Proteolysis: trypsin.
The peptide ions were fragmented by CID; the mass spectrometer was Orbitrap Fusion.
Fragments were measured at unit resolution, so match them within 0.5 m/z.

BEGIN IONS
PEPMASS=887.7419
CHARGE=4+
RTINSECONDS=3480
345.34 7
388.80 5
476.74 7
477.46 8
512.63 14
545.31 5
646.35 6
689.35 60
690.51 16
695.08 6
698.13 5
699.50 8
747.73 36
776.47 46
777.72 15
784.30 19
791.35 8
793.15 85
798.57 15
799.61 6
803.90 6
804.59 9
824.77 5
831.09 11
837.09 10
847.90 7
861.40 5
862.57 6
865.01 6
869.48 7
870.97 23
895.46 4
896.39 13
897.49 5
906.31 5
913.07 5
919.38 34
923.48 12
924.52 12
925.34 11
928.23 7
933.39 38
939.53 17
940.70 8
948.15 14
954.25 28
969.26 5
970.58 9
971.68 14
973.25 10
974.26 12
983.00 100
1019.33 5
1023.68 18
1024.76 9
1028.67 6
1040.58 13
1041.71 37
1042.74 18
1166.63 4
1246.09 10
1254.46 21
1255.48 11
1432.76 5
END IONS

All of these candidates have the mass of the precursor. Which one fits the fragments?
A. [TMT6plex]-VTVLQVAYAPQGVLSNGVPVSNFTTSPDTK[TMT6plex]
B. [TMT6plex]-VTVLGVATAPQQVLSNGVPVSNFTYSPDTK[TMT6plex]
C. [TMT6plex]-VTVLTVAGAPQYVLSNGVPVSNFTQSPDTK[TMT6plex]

B, namely [TMT6plex]-VTVLGVATAPQQVLSNGVPVSNFTYSPDTK[TMT6plex].

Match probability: 99%
Peak annotations:
477.46 → y2
689.35 → y4
345.34 → y4²⁺
776.47 → y5
388.80 → y5²⁺
939.53 → y6
1040.58 → y7
695.08 → y10²⁺
793.15 → y12²⁺
870.97 → y14²⁺
928.23 → y15²⁺
971.68 → y16²⁺
1254.46 → y21²⁺
699.50 → b5
798.57 → b6
869.48 → b7
970.58 → b8
1041.71 → b9
747.73 → b13²⁺
933.39 → b17²⁺
983.00 → b18²⁺
1023.68 → b9-H2O
895.46 → b16-H2O²⁺
690.51 → y4 iso1
799.61 → b6 iso1
940.70 → y6 iso1
1024.76 → b9-H2O iso1
1042.74 → b9 iso1